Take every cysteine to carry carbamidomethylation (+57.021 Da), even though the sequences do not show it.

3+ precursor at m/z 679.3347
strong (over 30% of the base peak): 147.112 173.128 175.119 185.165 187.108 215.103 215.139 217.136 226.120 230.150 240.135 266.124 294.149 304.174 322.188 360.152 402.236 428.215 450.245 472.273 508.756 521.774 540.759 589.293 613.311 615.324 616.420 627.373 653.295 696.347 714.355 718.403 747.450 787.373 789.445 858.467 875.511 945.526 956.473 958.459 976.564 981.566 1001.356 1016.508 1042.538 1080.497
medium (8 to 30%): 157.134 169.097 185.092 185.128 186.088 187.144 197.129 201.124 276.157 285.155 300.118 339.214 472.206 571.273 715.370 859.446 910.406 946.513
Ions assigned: 147.11 [y1], 157.13 [a2], 185.13 [b2], 230.15 [y2-CH4SO], 294.15 [y2], 300.12 [internal PSD], 304.17 [b3-H2O], 322.19 [b3], 360.15 [internal PFD], 428.22 [internal PSDK], 450.25 [b4], 508.76 [y9-CH4SO++], 540.76 [y9++], 589.29 [y5-CH4SO], 613.31 [b5], 653.30 [y5], 696.35 [b6-H2O], 714.36 [b6], 956.47 [b8], 1016.51 [y9-CH4SO], 1080.50 [y9]
Candidate peptides:
* ALHQYTLEPSDKPFDM[Oxidation]K (99%)
PTMs: oxidation on M16
Intensity explained: 38%
Bond coverage: 9 of 16
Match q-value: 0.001
Source protein: Coatomer subunit gamma (DPMN_129937, A0A9D4JYQ5)
Protein's organism: Dreissena polymorpha
Precursor neutral mass: 2034.982 Da
Order not shown by the fragments: A1-L2, L7-E8, P9-K12, P13-D15

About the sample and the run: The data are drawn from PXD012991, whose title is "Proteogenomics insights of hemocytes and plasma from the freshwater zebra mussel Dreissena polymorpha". Biological source: Dreissena polymorpha. Protease: trypsin. Instrument of acquisition: Q Exactive.